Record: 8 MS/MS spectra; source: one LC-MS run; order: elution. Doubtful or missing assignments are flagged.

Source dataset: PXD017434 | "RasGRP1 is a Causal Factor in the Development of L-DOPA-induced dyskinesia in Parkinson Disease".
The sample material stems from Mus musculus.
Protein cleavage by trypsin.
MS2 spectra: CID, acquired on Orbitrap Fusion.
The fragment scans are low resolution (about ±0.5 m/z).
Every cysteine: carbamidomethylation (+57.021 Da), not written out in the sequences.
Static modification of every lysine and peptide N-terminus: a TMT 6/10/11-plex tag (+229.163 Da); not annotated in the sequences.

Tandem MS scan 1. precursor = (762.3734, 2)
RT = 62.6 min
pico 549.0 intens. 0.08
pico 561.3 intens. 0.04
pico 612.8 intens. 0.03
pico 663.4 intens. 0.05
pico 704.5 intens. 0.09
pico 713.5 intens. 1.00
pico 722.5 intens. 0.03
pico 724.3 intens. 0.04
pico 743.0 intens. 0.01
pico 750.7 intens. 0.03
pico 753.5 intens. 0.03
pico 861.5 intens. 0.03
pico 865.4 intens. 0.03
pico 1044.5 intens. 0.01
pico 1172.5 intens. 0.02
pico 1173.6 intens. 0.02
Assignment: YVS[+79.9663]SDGTEK
How sure: high
Not ruled out: none
Mods: phosphorylation on S3
Precursor mass error: +0.0 ppm
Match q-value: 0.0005
Order not fixed by the main ion series: Y1-S3, S4-D5, G6-K9
What each peak is:
663.4 → y4+
865.4 → y6+
861.5 → b5+
561.3 → b3-H3PO4+
713.5 → precursor-H3PO4++
753.5 → precursor-H2O++

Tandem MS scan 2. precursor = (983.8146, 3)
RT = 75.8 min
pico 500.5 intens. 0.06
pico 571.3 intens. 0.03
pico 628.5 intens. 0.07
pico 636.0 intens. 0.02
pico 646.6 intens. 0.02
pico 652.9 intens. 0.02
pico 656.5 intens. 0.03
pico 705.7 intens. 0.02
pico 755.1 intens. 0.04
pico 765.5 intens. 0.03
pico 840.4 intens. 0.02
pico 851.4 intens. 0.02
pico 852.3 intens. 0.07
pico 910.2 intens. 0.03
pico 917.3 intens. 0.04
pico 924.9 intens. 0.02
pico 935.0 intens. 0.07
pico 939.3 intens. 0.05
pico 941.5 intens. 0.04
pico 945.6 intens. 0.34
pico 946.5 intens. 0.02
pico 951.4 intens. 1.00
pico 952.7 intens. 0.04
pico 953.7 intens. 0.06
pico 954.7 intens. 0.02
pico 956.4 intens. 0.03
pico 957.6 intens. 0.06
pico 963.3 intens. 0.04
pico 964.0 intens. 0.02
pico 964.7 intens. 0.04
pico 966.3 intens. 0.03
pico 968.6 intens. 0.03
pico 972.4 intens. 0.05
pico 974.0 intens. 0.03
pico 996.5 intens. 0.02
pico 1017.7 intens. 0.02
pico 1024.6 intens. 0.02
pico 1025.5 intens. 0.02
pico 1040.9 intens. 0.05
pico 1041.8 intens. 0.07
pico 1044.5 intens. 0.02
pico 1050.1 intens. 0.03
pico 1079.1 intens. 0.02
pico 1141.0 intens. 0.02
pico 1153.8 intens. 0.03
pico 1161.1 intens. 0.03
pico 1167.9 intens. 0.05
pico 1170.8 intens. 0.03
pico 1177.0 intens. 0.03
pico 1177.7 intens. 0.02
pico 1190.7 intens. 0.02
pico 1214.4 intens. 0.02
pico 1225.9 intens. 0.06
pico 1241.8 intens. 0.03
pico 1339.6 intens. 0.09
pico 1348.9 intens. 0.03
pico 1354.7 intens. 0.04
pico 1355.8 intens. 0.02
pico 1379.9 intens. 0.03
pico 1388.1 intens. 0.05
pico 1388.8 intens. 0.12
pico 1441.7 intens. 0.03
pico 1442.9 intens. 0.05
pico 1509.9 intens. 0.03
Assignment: SRSQT[+79.9663]PLSTAAVSSQDTASHGAPLDR
How sure: low
Not ruled out: SRS[+79.9663]QTPLSTAAVSSQDTASHGAPLDR (very low); S[+79.9663]RSQTPLSTAAVSSQDTASHGAPLDR (very low)
These differ only in where the modification sits.
What each peak is (top candidate):
500.5 → y4+
571.3 → y5+
628.5 → y6+
765.5 → y7+
1024.6 → y10+
1354.7 → y13+
1441.7 → y14+
1044.5 → b19-H3PO4++
1177.0 → b22-H3PO4++
1339.6 → b25-H3PO4++
951.4 → precursor-H3PO4+++
1355.8 → y13+ isotope

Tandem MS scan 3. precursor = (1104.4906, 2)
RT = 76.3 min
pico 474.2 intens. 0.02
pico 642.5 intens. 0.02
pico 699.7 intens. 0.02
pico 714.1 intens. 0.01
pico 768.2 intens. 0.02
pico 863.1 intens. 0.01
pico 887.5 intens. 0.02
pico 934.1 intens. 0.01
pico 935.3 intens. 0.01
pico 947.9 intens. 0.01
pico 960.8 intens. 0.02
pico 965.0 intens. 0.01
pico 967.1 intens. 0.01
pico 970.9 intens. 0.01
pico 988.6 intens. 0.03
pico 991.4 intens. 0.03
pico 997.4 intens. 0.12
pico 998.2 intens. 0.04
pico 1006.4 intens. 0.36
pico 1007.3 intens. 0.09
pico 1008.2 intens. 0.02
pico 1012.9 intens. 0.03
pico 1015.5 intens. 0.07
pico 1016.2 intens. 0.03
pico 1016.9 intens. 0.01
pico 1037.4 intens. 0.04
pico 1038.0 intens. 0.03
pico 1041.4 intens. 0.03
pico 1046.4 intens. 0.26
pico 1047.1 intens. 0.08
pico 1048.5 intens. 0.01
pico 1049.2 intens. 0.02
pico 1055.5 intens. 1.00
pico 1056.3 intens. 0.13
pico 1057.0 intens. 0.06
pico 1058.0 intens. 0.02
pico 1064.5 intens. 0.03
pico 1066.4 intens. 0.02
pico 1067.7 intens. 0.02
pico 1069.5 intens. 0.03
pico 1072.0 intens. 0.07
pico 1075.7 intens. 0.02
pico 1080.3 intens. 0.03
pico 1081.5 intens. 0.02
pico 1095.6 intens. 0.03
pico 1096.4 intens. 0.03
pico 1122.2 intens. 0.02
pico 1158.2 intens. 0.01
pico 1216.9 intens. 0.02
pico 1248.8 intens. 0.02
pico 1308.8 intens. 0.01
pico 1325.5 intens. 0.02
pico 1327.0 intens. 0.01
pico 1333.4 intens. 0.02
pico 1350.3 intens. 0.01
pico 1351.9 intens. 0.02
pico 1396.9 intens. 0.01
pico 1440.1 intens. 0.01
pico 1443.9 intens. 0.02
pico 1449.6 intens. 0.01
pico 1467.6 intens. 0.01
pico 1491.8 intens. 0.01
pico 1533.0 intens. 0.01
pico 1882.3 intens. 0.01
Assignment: RASQSSLESS[+79.9663]S[+79.9663]GPPCIR
How sure: low
Not ruled out: RASQSS[+79.9663]LESSS[+79.9663]GPPCIR (very low); RASQSSLES[+79.9663]SS[+79.9663]GPPCIR (very low)
These differ only in where the modification sits.
What each peak is (top candidate):
1015.5 → y8-H2O+
1016.2 → y8-NH3+
1055.5 → precursor-H3PO4++
1095.6 → precursor-H2O++

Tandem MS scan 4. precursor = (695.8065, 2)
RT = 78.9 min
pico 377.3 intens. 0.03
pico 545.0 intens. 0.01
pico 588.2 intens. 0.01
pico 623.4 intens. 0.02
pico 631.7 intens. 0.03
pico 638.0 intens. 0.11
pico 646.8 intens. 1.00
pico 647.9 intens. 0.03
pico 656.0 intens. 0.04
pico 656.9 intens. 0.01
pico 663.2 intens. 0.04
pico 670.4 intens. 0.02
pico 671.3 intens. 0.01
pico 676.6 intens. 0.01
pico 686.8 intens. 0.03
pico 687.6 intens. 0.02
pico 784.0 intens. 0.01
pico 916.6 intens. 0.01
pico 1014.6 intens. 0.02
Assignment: GLNS[+79.9663]SMDMAR
How sure: very low
Not ruled out: GLNSS[+79.9663]MDMAR (very low)
These differ only in where the modification sits.
What each peak is (top candidate):
377.3 → y3+
663.2 → b4-H2O+
670.4 → b5-H3PO4+
916.6 → b7-H3PO4+
646.8 → precursor-H3PO4++
686.8 → precursor-H2O++

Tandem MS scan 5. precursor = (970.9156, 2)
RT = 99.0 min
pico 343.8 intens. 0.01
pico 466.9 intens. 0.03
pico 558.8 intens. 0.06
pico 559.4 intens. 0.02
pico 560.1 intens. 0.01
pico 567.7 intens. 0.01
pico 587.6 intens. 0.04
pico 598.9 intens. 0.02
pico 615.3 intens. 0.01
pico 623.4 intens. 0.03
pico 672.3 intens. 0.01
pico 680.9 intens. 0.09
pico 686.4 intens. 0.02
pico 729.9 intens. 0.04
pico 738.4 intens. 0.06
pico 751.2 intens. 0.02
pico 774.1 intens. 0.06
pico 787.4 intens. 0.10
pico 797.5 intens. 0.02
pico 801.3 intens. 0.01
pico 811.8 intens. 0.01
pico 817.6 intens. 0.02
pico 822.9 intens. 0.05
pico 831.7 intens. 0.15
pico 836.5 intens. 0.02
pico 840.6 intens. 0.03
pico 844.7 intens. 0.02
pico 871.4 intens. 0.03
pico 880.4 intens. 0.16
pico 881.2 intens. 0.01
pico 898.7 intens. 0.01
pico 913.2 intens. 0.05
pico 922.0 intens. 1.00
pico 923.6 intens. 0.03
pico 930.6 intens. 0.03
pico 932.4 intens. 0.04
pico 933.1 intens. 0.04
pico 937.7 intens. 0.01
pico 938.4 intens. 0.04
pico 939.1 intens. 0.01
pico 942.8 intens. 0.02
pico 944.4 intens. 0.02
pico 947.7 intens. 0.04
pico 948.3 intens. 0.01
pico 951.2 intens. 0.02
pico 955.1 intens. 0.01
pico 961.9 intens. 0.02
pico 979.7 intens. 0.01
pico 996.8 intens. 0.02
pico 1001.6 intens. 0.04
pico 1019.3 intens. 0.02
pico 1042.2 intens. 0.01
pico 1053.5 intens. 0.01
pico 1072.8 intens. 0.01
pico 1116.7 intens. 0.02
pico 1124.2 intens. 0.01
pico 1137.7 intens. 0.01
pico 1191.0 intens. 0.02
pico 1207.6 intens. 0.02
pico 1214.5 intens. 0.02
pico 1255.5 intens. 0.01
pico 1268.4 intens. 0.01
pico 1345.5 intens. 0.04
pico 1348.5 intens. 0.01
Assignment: KVMDS[+79.9663]DEDDADY
How sure: high
Not ruled out: none
Mods: phosphorylation on S5
Precursor mass error: +0.1 ppm
Order not fixed by the main ion series: V2-D4, S5-D6, E7-D8
What each peak is:
587.6 → b1+
932.4 → b4+
1214.5 → b6+
729.9 → b8++
787.4 → b9++
822.9 → b10++
880.4 → b11++
1001.6 → b5-H3PO4+
558.8 → b6-H3PO4++
623.4 → b7-H3PO4++
680.9 → b8-H3PO4++
738.4 → b9-H3PO4++
774.1 → b10-H3PO4++
831.7 → b11-H3PO4++
922.0 → precursor-H3PO4++

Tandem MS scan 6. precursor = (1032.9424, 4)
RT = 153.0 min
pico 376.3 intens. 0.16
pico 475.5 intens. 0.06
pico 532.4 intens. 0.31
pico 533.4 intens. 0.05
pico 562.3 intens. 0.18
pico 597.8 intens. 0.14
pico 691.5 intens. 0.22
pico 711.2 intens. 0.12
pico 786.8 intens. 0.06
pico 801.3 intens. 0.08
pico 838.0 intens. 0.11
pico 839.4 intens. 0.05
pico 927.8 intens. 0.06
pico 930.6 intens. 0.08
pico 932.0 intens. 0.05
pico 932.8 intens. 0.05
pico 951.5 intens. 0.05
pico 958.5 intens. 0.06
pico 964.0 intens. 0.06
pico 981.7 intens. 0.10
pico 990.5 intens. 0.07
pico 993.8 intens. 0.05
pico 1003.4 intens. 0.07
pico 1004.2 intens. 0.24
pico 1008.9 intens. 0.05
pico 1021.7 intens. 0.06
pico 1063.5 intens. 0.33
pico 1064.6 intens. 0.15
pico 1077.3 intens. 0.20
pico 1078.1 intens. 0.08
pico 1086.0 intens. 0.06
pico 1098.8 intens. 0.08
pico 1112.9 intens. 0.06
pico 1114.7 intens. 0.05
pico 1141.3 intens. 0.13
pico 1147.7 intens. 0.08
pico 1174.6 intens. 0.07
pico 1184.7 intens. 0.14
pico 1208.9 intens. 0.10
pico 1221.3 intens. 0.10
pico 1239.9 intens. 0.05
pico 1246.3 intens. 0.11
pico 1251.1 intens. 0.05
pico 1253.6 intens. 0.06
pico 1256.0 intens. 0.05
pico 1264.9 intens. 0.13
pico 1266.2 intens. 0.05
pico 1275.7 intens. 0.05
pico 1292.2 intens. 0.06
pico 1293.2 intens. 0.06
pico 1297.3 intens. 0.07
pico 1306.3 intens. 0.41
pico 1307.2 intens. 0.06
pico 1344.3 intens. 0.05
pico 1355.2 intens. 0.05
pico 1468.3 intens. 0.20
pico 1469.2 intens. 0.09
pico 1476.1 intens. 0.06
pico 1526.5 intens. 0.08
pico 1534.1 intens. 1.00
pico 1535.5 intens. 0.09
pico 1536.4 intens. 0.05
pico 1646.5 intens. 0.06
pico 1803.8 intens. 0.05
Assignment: GPSSQEDESGGLEDS[+79.9663]PDRGACST[+79.9663]PEMPQFESVK
How sure: low
Not ruled out: GPSSQEDESGGLEDS[+79.9663]PDRGACS[+79.9663]TPEMPQFESVK (very low); GPSSQEDES[+79.9663]GGLEDSPDRGACST[+79.9663]PEMPQFESVK (very low); GPSSQEDES[+79.9663]GGLEDS[+79.9663]PDRGACSTPEMPQFESVK (very low)
These differ only in where the modification sits.
What each peak is (top candidate):
376.3 → y1+
475.5 → y2+
562.3 → y3+
691.5 → y4+
1063.5 → y7+
532.4 → y7++
597.8 → y8++
711.2 → y10++
801.3 → y11++
1535.5 → y25++
930.6 → b7+
1077.3 → b18++
1141.3 → b20++
1221.3 → b21++
1468.3 → b25++
1306.3 → b23-H3PO4++
1264.9 → b22++ or y20-H3PO4++
1064.6 → y7+ isotope

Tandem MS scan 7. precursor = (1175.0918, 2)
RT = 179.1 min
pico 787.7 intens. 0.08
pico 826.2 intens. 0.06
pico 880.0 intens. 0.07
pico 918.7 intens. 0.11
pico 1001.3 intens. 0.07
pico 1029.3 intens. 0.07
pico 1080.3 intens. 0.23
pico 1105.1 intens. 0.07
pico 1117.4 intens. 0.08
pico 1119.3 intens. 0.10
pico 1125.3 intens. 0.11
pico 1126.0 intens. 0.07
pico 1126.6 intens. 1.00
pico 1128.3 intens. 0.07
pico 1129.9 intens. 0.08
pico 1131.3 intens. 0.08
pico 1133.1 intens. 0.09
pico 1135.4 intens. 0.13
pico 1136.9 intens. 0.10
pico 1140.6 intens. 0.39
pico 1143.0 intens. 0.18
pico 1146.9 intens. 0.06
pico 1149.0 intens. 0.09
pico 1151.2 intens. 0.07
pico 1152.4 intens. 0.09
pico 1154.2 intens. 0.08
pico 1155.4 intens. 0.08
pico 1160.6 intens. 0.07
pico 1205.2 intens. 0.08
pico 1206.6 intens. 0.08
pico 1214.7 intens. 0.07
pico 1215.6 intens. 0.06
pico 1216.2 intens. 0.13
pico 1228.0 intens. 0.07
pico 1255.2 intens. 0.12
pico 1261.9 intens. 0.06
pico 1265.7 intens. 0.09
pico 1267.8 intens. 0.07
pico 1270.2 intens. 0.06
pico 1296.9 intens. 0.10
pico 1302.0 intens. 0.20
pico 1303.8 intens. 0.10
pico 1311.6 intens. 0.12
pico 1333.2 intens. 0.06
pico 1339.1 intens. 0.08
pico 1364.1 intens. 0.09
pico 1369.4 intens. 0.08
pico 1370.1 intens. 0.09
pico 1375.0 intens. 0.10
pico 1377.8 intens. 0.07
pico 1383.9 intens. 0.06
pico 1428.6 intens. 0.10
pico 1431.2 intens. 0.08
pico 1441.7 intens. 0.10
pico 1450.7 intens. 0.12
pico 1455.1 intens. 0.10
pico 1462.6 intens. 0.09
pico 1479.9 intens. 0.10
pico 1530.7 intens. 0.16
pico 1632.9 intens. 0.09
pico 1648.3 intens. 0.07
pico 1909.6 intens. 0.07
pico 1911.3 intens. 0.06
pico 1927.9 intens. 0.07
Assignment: LPS[+79.9663]IVVEPTEGEVESGELR
How sure: moderate
Not ruled out: LPSIVVEPT[+79.9663]EGEVESGELR (very low)
These differ only in where the modification sits.
What each peak is (top candidate):
1530.7 → y14+
1375.0 → b10+
1228.0 → b9-H2O+
918.7 → b6+ or y8+

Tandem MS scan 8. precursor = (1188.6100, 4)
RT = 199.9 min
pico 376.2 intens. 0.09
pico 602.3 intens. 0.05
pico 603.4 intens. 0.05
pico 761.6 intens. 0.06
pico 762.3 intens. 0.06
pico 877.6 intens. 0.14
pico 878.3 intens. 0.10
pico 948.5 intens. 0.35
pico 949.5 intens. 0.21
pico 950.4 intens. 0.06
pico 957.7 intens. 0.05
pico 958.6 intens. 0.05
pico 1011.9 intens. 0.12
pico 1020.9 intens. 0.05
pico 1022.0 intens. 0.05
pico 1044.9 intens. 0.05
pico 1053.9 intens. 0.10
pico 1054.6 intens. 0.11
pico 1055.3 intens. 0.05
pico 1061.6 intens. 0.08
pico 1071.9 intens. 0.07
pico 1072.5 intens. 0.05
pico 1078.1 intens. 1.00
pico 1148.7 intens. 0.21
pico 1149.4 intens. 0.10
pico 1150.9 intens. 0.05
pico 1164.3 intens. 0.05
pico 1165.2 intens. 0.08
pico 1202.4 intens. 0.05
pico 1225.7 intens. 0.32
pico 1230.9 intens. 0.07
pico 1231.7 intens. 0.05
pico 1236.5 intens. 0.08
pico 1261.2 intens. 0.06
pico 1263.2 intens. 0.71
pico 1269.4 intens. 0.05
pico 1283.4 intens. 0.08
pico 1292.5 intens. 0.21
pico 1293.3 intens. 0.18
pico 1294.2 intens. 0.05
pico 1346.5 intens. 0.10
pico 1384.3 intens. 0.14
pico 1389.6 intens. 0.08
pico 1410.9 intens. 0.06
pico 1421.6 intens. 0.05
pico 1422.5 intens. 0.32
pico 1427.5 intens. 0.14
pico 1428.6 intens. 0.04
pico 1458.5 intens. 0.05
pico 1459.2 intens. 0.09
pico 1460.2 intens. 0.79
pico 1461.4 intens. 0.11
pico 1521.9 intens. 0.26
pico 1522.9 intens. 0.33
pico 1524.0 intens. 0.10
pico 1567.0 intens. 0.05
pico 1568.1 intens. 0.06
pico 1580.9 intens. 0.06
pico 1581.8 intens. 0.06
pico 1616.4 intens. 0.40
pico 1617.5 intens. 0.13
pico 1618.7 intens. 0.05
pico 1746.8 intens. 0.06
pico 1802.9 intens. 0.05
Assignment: TS[+79.9663]DSKEEIKEPESFNAAAQEAEAPYISIACDLIK
How sure: very low
Not ruled out: TSDS[+79.9663]KEEIKEPESFNAAAQEAEAPYISIACDLIK (very low); TSDSKEEIKEPES[+79.9663]FNAAAQEAEAPYISIACDLIK (very low); T[+79.9663]SDSKEEIKEPESFNAAAQEAEAPYISIACDLIK (very low)
These differ only in where the modification sits.
What each peak is (top candidate):
376.2 → y1+
877.6 → y5+
948.5 → y6+
1061.6 → y7+
1148.7 → y8+
1521.9 → y11+
761.6 → y11++
1053.9 → b22+++
1292.5 → b29+++
1384.3 → b31+++
957.7 → b11-H3PO4++
1022.0 → b12-H3PO4++
1567.0 → b23-H3PO4++
949.5 → y6+ isotope